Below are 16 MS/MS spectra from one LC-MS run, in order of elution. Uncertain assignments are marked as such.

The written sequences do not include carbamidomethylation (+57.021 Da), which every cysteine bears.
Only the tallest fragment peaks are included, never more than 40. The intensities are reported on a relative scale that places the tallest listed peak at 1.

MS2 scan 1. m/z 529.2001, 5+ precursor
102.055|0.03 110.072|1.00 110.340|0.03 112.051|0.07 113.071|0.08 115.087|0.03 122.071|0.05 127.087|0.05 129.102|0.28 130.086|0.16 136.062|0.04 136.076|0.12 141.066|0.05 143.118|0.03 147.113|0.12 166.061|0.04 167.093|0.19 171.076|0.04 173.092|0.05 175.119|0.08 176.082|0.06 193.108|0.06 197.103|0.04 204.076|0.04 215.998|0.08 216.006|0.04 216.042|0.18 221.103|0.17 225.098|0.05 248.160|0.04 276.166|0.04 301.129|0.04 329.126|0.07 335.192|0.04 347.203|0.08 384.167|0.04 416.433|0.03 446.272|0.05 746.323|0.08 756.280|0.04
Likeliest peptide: M[Oxidation]HYSSHY[Phospho]DTRDDCAM[Oxidation]SHTSTK (30%) / M[Oxidation]HY[Phospho]SSHYDTRDDCAM[Oxidation]SHTSTK (15%)
The doubt is over which residue is modified.
Annotation (top candidate): 110.07 -> imm. H; 129.10 -> y1-H2O; 130.09 -> y1-NH3; 136.08 -> imm. Y; 147.11 -> y1; 216.04 -> imm. Y(ph); 221.10 -> b2-CH4SO; 248.16 -> y2; 335.19 -> y3; 384.17 -> b3-CH4SO

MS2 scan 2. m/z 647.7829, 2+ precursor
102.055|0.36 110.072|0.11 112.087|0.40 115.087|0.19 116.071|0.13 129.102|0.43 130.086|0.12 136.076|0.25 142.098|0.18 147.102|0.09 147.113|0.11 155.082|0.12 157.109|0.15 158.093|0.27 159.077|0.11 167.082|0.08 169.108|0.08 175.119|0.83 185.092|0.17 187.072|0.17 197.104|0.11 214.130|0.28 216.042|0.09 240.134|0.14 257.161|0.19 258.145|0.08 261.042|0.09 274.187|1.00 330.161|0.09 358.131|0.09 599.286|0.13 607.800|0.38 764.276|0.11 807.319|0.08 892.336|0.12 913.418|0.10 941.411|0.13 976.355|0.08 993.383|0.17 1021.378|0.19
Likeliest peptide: RGGSYY[Phospho]AGEVR (60%) / RGGSY[Phospho]YAGEVR (35%)
The doubt is over which residue is modified.
Species: Mus musculus
Annotation (top candidate): 102.06 -> imm. E; 112.09 -> imm. R-NH3; 136.08 -> imm. Y; 157.11 -> y1-H2O; 158.09 -> y1-NH3; 159.08 -> int. GE-CO; 175.12 -> y1; 187.07 -> int. GE; 197.10 -> b2-NH3; 214.13 -> b2; 216.04 -> imm. Y(ph); 257.16 -> y2-NH3; 274.19 -> y2; 764.28 -> b6; 892.34 -> b8; 993.38 -> a9; 1021.38 -> b9

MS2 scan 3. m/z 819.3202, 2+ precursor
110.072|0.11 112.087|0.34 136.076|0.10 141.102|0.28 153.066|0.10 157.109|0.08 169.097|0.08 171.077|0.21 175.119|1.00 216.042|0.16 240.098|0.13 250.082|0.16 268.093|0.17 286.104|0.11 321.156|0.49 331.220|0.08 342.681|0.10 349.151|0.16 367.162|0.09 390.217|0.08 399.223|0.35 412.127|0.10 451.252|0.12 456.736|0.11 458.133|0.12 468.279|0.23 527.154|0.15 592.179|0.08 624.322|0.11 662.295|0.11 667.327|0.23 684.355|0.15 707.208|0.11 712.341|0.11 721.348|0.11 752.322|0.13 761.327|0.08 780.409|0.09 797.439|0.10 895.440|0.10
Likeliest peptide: ESS[Phospho]VY[Phospho]DISEHRR (95%) / ES[Phospho]SVY[Phospho]DISEHRR (5%)
The doubt is over which residue is modified.
Formula: C61H98N20O29P2; Monoisotopic mass: 1636.6284 Da; Matched intensity: 56%; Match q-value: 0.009; Species: Mus musculus
Annotation (top candidate): 110.07 -> imm. H; 112.09 -> imm. R-NH3; 136.08 -> imm. Y; 157.11 -> y1-H2O; 175.12 -> y1; 216.04 -> imm. Y(ph); 286.10 -> b3-H3PO4; 331.22 -> y2; 390.22 -> y6-H2O++; 399.22 -> y6++; 451.25 -> y3-NH3; 456.74 -> y7++; 458.13 -> int. VY[Phospho]D; 468.28 -> y3; 662.30 -> y10-H3PO4++; 667.33 -> y5-NH3; 684.36 -> y5; 780.41 -> y6-NH3; 797.44 -> y6; 895.44 -> y7-NH3

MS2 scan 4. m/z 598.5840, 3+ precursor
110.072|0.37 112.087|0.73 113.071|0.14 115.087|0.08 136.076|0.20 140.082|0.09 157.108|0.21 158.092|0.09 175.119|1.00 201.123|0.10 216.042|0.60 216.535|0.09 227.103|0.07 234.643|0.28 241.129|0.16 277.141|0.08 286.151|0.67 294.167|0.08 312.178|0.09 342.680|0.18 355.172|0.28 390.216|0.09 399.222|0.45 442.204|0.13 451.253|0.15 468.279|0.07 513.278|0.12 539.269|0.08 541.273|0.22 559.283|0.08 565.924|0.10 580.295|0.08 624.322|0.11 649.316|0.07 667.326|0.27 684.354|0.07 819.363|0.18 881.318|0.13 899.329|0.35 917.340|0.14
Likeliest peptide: RES[Phospho]SVY[Phospho]DISEHRR (55%) / RESS[Phospho]VY[Phospho]DISEHRR (45%)
The doubt is over which residue is modified.
Species: Mus musculus
Annotation (top candidate): 110.07 -> imm. H; 112.09 -> imm. R-NH3; 136.08 -> imm. Y; 157.11 -> y1-H2O; 158.09 -> y1-NH3; 175.12 -> y1; 201.12 -> int. IS; 216.04 -> imm. Y(ph); 234.64 -> y3++; 286.15 -> b2; 294.17 -> int. HR; 342.68 -> y5++; 355.17 -> b3-H3PO4; 390.22 -> y6-H2O++; 399.22 -> y6++; 442.20 -> b4-H3PO4; 451.25 -> y3-NH3; 468.28 -> y3; 541.27 -> b5-H3PO4; 565.92 -> precursor-H3PO4+++; 580.30 -> y4-NH3; 667.33 -> y5-NH3; 684.35 -> y5; 899.33 -> b7-H3PO4

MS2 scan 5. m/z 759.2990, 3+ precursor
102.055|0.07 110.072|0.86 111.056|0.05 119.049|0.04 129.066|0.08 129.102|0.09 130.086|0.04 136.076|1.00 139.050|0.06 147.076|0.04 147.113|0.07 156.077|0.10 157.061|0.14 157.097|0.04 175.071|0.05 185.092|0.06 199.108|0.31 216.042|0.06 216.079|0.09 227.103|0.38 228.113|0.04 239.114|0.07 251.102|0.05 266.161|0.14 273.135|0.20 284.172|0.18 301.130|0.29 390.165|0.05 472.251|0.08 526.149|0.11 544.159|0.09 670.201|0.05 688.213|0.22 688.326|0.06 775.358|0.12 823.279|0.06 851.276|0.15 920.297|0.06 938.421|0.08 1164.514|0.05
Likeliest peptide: HYY[Phospho]SGYSSSPEYSSESTHK (98%)
Formula: C96H131N24O39P; Monoisotopic mass: 2274.8743 Da; Matched intensity: 93%; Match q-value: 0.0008; Species: Mus musculus
Annotation: 102.06 -> imm. E; 110.07 -> imm. H; 129.10 -> y1-H2O; 130.09 -> y1-NH3; 136.08 -> imm. Y; 147.08 -> int. SS-CO; 147.11 -> y1; 157.06 -> int. SS-H2O; 157.10 -> int. SP-CO; 175.07 -> int. SS; 185.09 -> int. SP; 199.11 -> int. PE-CO; 216.04 -> imm. Y(ph); 227.10 -> int. PE; 228.11 -> y4-NH3++; 239.11 -> int. TH; 251.10 -> int. YS; 266.16 -> y2-H2O; 273.14 -> a2; 284.17 -> y2; 301.13 -> b2; 390.17 -> int. PEY; 472.25 -> y4; 526.15 -> b3-H2O; 544.16 -> b3; 670.20 -> b5-H2O; 688.21 -> b5; 688.33 -> y6; 775.36 -> y7; 823.28 -> a6; 851.28 -> b6; 920.30 -> b7-H2O; 938.42 -> y8; 1164.51 -> y10

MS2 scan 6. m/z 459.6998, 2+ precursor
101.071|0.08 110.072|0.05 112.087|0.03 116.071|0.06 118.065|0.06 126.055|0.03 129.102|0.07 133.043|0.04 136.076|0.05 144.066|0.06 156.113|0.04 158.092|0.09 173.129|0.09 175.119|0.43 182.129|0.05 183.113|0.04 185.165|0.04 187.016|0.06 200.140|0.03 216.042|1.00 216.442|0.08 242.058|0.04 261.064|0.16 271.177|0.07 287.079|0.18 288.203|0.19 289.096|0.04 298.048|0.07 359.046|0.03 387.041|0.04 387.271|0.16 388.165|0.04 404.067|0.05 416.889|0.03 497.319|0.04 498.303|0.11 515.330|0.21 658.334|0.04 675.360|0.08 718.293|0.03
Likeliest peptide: Y[Phospho]CAGLVR (65%)
Annotation: 112.09 -> imm. R-NH3; 133.04 -> imm. C(cam); 136.08 -> imm. Y; 158.09 -> y1-NH3; 175.12 -> y1; 216.04 -> a1; 289.10 -> int. CAG; 387.27 -> y3; 404.07 -> b2; 498.30 -> y5-NH3; 515.33 -> y5; 658.33 -> y6-NH3; 675.36 -> y6

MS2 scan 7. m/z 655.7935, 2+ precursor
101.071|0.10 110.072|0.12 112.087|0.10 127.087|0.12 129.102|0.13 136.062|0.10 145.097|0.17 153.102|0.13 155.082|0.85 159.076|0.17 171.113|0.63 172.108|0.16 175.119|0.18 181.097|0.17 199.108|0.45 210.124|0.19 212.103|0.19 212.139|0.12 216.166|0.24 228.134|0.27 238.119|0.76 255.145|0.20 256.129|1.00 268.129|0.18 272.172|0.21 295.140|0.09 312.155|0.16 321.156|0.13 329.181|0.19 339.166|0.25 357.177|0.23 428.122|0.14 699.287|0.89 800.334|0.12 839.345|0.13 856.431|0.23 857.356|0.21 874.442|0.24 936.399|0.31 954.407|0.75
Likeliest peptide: TPGTPGTPSY[Phospho]PR (85%) / TPGTPGTPS[Phospho]YPR (15%)
The doubt is over which residue is modified.
Formula: C54H84N15O21P; Monoisotopic mass: 1309.5704 Da; Matched intensity: 76%; Species: Mus musculus
Annotation (top candidate): 112.09 -> imm. R-NH3; 127.09 -> int. PG-CO; 155.08 -> int. PG; 159.08 -> int. GT; 171.11 -> a2; 175.12 -> y1; 181.10 -> b2-H2O; 199.11 -> b2; 228.13 -> a3; 238.12 -> b3-H2O; 255.15 -> y2-NH3; 256.13 -> b3; 272.17 -> y2; 329.18 -> a4; 339.17 -> b4-H2O; 357.18 -> b4; 428.12 -> int. PSY[Phospho]; 699.29 -> y5; 800.33 -> y6; 839.35 -> y7-H2O; 857.36 -> y7; 936.40 -> y8-H2O; 954.41 -> y8

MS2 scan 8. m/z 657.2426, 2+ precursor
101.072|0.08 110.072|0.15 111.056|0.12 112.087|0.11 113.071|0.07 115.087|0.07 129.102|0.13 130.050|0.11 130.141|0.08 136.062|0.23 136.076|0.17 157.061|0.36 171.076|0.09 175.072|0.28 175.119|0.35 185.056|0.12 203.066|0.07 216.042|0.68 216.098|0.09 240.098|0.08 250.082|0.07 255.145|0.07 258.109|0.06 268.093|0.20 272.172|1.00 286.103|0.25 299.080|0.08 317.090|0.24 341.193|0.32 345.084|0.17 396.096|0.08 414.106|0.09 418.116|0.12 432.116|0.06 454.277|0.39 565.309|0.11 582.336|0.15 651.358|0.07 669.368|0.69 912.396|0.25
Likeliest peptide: DSTY[Phospho]SQLS[Phospho]PR (65%) / DST[Phospho]YSQLS[Phospho]PR (25%)
The doubt is over which residue is modified.
Species: Mus musculus
Annotation (top candidate): 101.07 -> imm. Q; 112.09 -> imm. R-NH3; 136.08 -> imm. Y; 175.07 -> a2; 175.12 -> y1; 185.06 -> b2-H2O; 203.07 -> b2; 216.04 -> imm. Y(ph); 216.10 -> int. SQ; 255.15 -> y2-NH3; 272.17 -> y2; 286.10 -> b3-H2O; 317.09 -> int. TY[Phospho]-CO; 341.19 -> y3-H3PO4; 345.08 -> int. TY[Phospho]; 414.11 -> int. STY[Phospho]-H2O; 432.12 -> int. STY[Phospho]; 454.28 -> y4-H3PO4; 582.34 -> y5-H3PO4; 669.37 -> y6-H3PO4; 912.40 -> y7-H3PO4

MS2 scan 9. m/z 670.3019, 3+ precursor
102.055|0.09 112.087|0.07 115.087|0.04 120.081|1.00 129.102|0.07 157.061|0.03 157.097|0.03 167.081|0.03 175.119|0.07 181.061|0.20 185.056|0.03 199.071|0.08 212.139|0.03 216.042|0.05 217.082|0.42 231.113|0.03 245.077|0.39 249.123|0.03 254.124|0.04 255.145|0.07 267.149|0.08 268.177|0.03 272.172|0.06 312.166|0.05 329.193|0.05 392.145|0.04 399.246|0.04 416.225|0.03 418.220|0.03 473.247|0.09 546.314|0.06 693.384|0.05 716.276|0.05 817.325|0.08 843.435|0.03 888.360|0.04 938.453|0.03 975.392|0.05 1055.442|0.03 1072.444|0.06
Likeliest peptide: DEFFNRKPSATY[Phospho]GSGPR (99%)
Formula: C85H126N25O30P; Monoisotopic mass: 2007.8840 Da; Matched intensity: 77%; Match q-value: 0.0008; Species: Mus musculus
Annotation: 102.06 -> imm. E; 112.09 -> imm. R-NH3; 120.08 -> imm. F; 175.12 -> y1; 216.04 -> imm. Y(ph); 217.08 -> a2; 245.08 -> b2; 255.15 -> y2-NH3; 272.17 -> y2; 312.17 -> y3-NH3; 329.19 -> y3; 392.15 -> b3; 399.25 -> int. NRK; 416.23 -> y4; 418.22 -> int. FNR; 473.25 -> y5; 546.31 -> int. FNRK; 716.28 -> y6; 817.33 -> y7; 888.36 -> y8; 975.39 -> y9; 1072.44 -> y10

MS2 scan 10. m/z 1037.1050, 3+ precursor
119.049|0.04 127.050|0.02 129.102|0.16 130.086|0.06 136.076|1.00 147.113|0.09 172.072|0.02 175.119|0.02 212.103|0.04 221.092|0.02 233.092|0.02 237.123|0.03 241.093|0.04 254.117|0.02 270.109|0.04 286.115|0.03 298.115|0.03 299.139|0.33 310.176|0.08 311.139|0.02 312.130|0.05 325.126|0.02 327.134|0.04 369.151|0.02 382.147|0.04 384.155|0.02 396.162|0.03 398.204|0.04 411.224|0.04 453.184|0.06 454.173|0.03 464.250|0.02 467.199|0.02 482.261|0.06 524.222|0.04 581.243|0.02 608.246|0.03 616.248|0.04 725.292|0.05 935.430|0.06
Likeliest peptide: YYGGGGGGGAAGGGSPGDKAEGRAS[Phospho]PLY[Phospho]ATYK (65%) / YYGGGGGGGAAGGGS[Phospho]PGDKAEGRASPLY[Phospho]ATYK (20%)
The doubt is over which residue is modified.
Species: Mus musculus
Annotation (top candidate): 129.10 -> y1-H2O; 130.09 -> y1-NH3; 136.08 -> imm. Y; 147.11 -> y1; 172.07 -> int. GGG; 221.09 -> int. YG; 270.11 -> int. PGD; 299.14 -> a2; 310.18 -> y2; 327.13 -> b2; 384.16 -> b3; 398.20 -> int. PGDK; 411.22 -> y3; 454.17 -> int. PLY[Phospho]; 464.25 -> y4-H2O; 482.26 -> y4; 725.29 -> y5; 935.43 -> y7

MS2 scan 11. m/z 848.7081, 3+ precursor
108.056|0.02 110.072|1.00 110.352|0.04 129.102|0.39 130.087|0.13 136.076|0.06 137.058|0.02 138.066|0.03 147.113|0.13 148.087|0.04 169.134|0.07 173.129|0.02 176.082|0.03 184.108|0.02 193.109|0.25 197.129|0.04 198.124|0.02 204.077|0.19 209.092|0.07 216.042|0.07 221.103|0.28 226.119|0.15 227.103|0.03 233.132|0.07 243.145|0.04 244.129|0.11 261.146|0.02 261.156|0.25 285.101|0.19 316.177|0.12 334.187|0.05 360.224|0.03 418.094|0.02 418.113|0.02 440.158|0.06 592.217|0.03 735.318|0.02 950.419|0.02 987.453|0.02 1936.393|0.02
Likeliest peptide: HM[Oxidation]LGEDDYTRPPEPVY[Phospho]STVNK (60%) / HM[Oxidation]LGEDDYTRPPEPVYS[Phospho]TVNK (25%) / HM[Oxidation]LGEDDYTRPPEPVYST[Phospho]VNK (5%)
The doubt is over which residue is modified.
Species: Mus musculus
Annotation (top candidate): 110.07 -> imm. H; 129.10 -> y1-H2O; 130.09 -> y1-NH3; 136.08 -> imm. Y; 147.11 -> y1; 169.13 -> int. PV-CO; 197.13 -> int. PV; 209.09 -> int. PE-H2O; 216.04 -> imm. Y(ph); 221.10 -> b2-CH4SO; 227.10 -> int. PE; 243.15 -> y2-H2O; 244.13 -> y2-NH3; 261.16 -> y2; 285.10 -> b2; 334.19 -> b3-CH4SO; 360.22 -> y3; 440.16 -> int. PVY[Phospho]; 987.45 -> y8

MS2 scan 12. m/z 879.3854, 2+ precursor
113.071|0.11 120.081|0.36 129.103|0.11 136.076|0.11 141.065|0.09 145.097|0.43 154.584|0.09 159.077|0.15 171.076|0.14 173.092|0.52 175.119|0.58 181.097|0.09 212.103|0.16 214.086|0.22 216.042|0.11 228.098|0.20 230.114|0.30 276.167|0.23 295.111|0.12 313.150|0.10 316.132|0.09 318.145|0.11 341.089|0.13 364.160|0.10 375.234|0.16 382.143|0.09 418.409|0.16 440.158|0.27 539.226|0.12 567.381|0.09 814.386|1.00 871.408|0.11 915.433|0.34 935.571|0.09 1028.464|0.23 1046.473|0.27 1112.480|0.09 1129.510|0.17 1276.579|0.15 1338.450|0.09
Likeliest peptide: TAGTSFM[Oxidation]MTPY[Phospho]VVTR (99%)
Formula: C73H117N18O26PS2; Monoisotopic mass: 1756.7565 Da; Matched intensity: 77%; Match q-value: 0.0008
Annotation: 120.08 -> imm. F; 136.08 -> imm. Y; 141.07 -> int. GT-H2O; 145.10 -> a2; 159.08 -> int. GT; 173.09 -> b2; 175.12 -> y1; 212.10 -> b3-H2O; 216.04 -> imm. Y(ph); 230.11 -> b3; 276.17 -> y2; 295.11 -> int. FM[Oxidation]; 313.15 -> b4-H2O; 341.09 -> int. PY[Phospho]; 375.23 -> y3; 382.14 -> int. SFM[Oxidation]; 440.16 -> int. PY[Phospho]V; 539.23 -> int. PY[Phospho]VV; 814.39 -> y6; 915.43 -> y7; 1028.46 -> y8-H2O; 1046.47 -> y8; 1129.51 -> y9-CH4SO; 1276.58 -> y10-CH4SO

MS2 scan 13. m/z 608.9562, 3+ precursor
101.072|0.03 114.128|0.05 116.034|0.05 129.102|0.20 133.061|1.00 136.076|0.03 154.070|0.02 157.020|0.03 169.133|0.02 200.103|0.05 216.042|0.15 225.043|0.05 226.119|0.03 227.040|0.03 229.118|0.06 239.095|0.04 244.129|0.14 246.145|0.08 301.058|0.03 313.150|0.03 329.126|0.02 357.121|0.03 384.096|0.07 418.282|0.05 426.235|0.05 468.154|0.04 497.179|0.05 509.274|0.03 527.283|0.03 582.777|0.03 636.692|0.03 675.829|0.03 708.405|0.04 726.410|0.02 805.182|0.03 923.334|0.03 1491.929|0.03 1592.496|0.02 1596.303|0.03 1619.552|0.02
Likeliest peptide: KDS[Phospho]LTKAQLY[Phospho]GTLLN (55%) / KDS[Phospho]LTKAQLYGT[Phospho]LLN (25%) / KDSLTKAQLY[Phospho]GT[Phospho]LLN (10%) / KDSLT[Phospho]KAQLY[Phospho]GTLLN (5%)
The doubt is over which residue is modified.
Species: Mus musculus
Annotation (top candidate): 101.07 -> imm. Q; 116.03 -> y1-NH3; 133.06 -> y1; 136.08 -> imm. Y; 200.10 -> int. AQ; 216.04 -> imm. Y(ph); 226.12 -> b2-H2O; 229.12 -> y2-NH3; 244.13 -> b2; 246.15 -> y2; 301.06 -> int. Y[Phospho]G; 313.15 -> b3-H3PO4; 329.13 -> int. LY[Phospho]-CO; 357.12 -> int. LY[Phospho]; 426.24 -> b4-H3PO4; 527.28 -> b5-H3PO4; 726.41 -> b7-H3PO4

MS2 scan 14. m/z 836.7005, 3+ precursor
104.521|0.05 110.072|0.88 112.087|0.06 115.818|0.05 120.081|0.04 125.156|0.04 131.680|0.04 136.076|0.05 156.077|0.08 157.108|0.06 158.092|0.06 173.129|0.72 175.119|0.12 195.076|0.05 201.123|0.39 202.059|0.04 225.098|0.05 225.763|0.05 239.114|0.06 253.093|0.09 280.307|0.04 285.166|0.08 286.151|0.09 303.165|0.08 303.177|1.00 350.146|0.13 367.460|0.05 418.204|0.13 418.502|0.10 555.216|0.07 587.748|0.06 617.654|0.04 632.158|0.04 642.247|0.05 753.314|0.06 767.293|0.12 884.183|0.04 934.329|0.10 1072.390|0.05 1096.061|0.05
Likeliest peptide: SLLPDHTSDNPFLHT[Phospho]YGDDQR (75%) / SLLPDHTSDNPFLHTY[Phospho]GDDQR (15%)
The doubt is over which residue is modified.
Species: Mus musculus
Annotation (top candidate): 110.07 -> imm. H; 112.09 -> imm. R-NH3; 120.08 -> imm. F; 136.08 -> imm. Y; 157.11 -> y1-H2O; 158.09 -> y1-NH3; 173.13 -> a2; 175.12 -> y1; 201.12 -> b2; 225.10 -> int. DH-CO; 239.11 -> int. HT; 253.09 -> int. DH; 285.17 -> y2-H2O; 286.15 -> y2-NH3; 303.18 -> y2; 350.15 -> int. PDH; 418.20 -> y3; 753.31 -> y6; 934.33 -> y7

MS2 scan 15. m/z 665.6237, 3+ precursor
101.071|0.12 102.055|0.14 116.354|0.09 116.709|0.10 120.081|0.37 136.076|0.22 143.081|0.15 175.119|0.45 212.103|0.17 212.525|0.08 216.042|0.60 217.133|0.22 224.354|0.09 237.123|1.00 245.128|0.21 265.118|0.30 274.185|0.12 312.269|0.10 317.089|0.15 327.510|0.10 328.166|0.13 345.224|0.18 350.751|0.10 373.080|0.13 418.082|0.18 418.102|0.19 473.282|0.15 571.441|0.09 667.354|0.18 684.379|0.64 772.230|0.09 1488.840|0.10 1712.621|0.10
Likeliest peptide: TYVDPFTY[Phospho]EDPNQAVR (70%) / TYVDPFT[Phospho]YEDPNQAVR (20%)
The doubt is over which residue is modified.
Species: Mus musculus
Annotation (top candidate): 101.07 -> imm. Q; 102.06 -> imm. E; 120.08 -> imm. F; 136.08 -> imm. Y; 175.12 -> y1; 212.10 -> int. PN; 216.04 -> imm. Y(ph); 217.13 -> int. PF-CO; 237.12 -> a2; 245.13 -> int. PF; 265.12 -> b2; 274.19 -> y2; 345.22 -> y3; 373.08 -> int. Y[Phospho]E; 473.28 -> y4; 667.35 -> y6-NH3; 684.38 -> y6

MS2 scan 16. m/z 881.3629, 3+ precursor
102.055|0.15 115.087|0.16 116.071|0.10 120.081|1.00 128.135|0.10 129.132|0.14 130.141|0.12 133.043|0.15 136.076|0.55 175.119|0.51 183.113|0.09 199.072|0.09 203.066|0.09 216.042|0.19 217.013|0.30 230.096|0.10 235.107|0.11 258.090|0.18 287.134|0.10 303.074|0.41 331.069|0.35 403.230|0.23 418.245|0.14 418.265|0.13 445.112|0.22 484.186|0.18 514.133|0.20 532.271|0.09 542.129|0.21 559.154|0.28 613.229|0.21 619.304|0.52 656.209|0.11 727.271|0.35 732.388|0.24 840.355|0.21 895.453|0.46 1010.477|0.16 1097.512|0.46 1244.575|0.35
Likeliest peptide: SY[Phospho]NNPPCEENLFSDYISEVER (99%)
Formula: C110H161N28O44PS; Monoisotopic mass: 2641.0680 Da; Matched intensity: 82%; Species: Mus musculus
Annotation: 102.06 -> imm. E; 120.08 -> imm. F; 133.04 -> imm. C(cam); 136.08 -> imm. Y; 175.12 -> y1; 203.07 -> int. SD; 216.04 -> imm. Y(ph); 230.10 -> int. PC-CO; 235.11 -> int. FS; 258.09 -> int. PC; 287.13 -> y2-NH3; 303.07 -> a2; 331.07 -> b2; 403.23 -> y3; 445.11 -> b3; 484.19 -> int. PPCE; 532.27 -> y4; 542.13 -> b4-NH3; 559.15 -> b4; 613.23 -> int. PPCEE; 619.30 -> y5; 656.21 -> b5; 727.27 -> int. PPCEEN; 732.39 -> y6; 895.45 -> y7; 1010.48 -> y8; 1097.51 -> y9; 1244.58 -> y10

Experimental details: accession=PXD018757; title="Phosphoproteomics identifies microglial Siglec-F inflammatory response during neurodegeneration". The analysed material came from Mus musculus. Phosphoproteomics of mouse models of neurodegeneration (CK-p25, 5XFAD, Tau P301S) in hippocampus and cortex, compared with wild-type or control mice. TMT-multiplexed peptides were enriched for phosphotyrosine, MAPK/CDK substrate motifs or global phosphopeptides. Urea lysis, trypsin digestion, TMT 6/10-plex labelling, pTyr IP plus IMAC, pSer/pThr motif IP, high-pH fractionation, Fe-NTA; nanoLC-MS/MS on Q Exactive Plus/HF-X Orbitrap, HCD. Sample details: method: TMT labelled, phosphopeptide enrichment, LC-MS/MS; extract: phosphotyrosine enrichment. enzyme=trypsin. The peptide ions were fragmented by HCD.